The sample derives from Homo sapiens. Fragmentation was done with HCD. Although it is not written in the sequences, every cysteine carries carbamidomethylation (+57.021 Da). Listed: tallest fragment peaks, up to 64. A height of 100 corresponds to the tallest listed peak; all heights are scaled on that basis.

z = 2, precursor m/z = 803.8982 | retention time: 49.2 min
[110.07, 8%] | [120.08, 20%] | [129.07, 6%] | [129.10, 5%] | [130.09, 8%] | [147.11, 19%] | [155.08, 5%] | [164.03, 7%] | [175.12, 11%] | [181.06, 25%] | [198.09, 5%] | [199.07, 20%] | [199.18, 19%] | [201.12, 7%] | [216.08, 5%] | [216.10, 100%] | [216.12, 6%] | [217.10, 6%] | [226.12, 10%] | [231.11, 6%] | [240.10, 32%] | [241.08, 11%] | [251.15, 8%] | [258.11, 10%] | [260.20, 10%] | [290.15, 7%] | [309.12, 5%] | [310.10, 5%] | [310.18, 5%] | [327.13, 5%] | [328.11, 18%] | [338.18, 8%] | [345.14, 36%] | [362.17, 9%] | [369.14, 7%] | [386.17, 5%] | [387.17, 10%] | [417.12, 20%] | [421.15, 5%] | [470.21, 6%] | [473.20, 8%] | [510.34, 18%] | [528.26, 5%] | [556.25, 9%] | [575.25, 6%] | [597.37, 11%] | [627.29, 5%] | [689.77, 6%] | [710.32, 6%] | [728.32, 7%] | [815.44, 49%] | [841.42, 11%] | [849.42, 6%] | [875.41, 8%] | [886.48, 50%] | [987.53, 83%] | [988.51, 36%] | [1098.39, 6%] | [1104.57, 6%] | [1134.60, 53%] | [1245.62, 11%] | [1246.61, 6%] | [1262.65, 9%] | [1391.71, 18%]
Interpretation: SQEQFTASMSHLLK (0.99)
PTMs: none
Precursor mass error: -0.2 ppm
Protein's organism: Homo sapiens
Measured neutral mass: 1605.782 Da
Order taken from the database: S1-Q2, S8-M9, H11-L12
Ions assigned: 110.07 is imm(H), 120.08 is imm(F), 129.10 is y1-H2O, 130.09 is y1-NH3, 147.11 is y1, 198.09 is b2-H2O, 199.07 is b2-NH3, 216.10 is b2, 217.10 is b2 M+1, 240.10 is internal QE-H2O, 251.15 is internal HL, 258.11 is internal QE, 260.20 is y2, 327.13 is b3-H2O, 328.11 is b3-NH3, 338.18 is internal SHL, 345.14 is b3, 386.17 is internal QEQ, 473.20 is b4, 510.34 is y4, 597.37 is y5, 815.44 is y7, 886.48 is y8, 987.53 is y9, 1134.60 is y10, 1245.62 is y11-NH3, 1262.65 is y11, 1391.71 is y12